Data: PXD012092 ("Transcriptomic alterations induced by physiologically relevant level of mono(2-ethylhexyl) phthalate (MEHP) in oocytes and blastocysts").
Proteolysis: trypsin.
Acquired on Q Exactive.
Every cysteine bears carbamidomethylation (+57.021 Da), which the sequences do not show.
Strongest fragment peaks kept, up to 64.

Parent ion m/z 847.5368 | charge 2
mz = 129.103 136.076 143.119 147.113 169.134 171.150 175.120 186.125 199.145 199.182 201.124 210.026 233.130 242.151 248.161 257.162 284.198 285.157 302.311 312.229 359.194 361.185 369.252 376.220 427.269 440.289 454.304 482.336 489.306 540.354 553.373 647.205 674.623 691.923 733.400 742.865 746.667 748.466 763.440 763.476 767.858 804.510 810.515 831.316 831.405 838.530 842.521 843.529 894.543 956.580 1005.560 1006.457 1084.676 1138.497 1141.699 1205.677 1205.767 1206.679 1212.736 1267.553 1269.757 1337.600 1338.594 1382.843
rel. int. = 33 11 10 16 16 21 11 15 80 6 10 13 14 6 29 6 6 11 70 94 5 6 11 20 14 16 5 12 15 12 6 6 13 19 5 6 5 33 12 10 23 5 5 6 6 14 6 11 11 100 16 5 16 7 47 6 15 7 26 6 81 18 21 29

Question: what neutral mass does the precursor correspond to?
Applying (m/z − 1.00728) × 2 yields 1693.059 Da.

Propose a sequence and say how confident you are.
VVIIGAGKPATVVLQTK
Conf.: confident

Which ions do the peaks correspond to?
{"147.11": "y1", "248.16": "y2", "376.22": "y3", "489.31": "y4", "956.58": "y9", "1084.68": "y10", "1141.70": "y11", "1212.74": "y12", "1269.76": "y13", "1382.84": "y14", "691.92": "y14++", "748.47": "y15++", "199.15": "b2", "312.23": "b3", "482.34": "b5", "553.37": "b6", "1205.77": "b13", "129.10": "y1-H2O", "359.19": "y3-NH3", "171.15": "a2", "838.53": "parent-H2O++", "186.13": "GK internal", "201.12": "TV internal", "242.15": "LQ internal", "257.16": "AGK internal", "284.20": "IIG internal", "440.29": "VVLQ internal"}

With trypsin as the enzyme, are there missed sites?
Missed sites: 0.

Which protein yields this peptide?
Neutral alpha-glucosidase AB (GANAB, F1N6Y1), residues 914 to 930.